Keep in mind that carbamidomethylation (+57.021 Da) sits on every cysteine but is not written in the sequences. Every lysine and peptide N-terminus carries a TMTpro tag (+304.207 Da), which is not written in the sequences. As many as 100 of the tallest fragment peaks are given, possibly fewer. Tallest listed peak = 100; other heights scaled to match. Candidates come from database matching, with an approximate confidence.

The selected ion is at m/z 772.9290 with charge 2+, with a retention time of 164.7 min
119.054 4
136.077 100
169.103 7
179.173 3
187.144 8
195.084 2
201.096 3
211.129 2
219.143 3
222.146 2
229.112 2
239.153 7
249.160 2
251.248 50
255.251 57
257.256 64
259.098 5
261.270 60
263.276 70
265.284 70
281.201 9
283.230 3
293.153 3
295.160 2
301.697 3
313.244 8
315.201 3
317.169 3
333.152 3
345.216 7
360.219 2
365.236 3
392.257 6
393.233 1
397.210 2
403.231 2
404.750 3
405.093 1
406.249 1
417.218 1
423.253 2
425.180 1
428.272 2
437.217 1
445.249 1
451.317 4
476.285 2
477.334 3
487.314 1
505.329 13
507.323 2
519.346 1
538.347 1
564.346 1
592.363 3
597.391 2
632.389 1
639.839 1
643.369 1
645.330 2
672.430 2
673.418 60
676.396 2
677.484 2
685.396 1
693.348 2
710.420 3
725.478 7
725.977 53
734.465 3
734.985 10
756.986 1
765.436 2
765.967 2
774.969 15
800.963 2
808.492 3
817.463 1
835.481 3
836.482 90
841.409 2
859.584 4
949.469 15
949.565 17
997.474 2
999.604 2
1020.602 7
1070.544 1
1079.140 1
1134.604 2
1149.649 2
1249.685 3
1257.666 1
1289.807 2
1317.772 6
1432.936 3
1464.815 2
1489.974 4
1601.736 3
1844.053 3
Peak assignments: immonium Y 136.077; b5 836.482; b4 673.418; b6 949.565; b2 505.329; b7 1020.602; a5 808.492; a2 477.334; b8 1149.649; b2-H2O 487.314
Candidate: SIPAYLAETLY - 98%
PTMs: only the fixed ones
Molecular formula: C67[13C]7H114N12[15N]2O21
Theoretical neutral mass: 1543.8459 Da
Precursor error: -1.6 ppm
Backbone bonds with an ion: 6 of 10
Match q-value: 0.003
Precursor neutral mass: 1543.843 Da
Termini: one end was not made by the enzyme
Order not fixed by the main ion series: S1-I2, P3-A4, T9-Y11

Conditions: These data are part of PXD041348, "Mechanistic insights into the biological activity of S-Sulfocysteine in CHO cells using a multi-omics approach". Sample: Cricetulus griseus. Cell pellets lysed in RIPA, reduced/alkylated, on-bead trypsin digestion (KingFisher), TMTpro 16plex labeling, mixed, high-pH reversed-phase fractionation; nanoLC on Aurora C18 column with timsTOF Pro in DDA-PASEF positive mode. Experimental condition: run type: fraction series; strain: CHO-K1 GS; material: cells; extract: tryptic peptides, high pH reversed-phase fraction; fraction: fraction 3. enzyme=trypsin. Run on timsTOF Pro.